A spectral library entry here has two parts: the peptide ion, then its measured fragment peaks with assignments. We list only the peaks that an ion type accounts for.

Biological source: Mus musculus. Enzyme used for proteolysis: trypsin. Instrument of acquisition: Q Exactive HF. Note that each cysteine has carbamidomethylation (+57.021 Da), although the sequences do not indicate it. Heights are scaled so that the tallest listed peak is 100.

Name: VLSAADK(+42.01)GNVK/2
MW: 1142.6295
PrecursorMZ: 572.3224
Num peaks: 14
84.082 15 K-NH3 immonium
86.097 87 L/I immonium
126.092 23 K(ac)-NH3 immonium
131.082 16 SA-CO internal
147.113 18 y1
159.077 10 SA internal
185.165 100 a2
213.160 19 b2
417.243 15 y4
587.345 24 y5
702.391 16 y6
773.418 29 y7
844.458 17 y8
931.481 40 y9
Conf.: very high, 99%